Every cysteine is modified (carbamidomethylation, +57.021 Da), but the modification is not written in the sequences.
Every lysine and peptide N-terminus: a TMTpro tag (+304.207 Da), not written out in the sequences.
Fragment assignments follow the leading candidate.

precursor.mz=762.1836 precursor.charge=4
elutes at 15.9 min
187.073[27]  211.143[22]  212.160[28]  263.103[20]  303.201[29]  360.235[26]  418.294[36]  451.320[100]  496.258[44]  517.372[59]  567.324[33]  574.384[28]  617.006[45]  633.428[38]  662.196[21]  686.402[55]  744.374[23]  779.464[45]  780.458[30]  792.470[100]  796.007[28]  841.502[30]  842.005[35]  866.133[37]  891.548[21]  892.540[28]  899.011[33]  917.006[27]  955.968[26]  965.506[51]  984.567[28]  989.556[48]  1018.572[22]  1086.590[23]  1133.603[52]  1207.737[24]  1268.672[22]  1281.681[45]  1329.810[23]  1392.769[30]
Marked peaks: 451.320 (y1+ +K), 418.294 (b1+ +L), 517.372 (b2+ +V), 779.464 (b4+ +FD), 892.540 (b5+ +I), 841.502 (b12++), 899.011 (b13++ +D), 842.005 (b12++ iso1)
Best hit: LVFDIPVFHPLVDPTSGELDVK
How sure: 90%
Calculated mass: 3044.7084 Da | Backbone bonds with an ion: 7 of 21 | Protein match: AKT-interacting protein (AKTIP, Q9H8T0)

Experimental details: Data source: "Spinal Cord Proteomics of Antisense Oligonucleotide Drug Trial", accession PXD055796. Sampled organism(s): Homo sapiens. Experimental condition: run type: fraction series; material: spinal cord tissue; extract: high-pH reversed-phase peptide fraction; fraction: 23. For digestion, trypsin was used. For these measurements the instrument was Orbitrap Astral and fragmentation was done by HCD.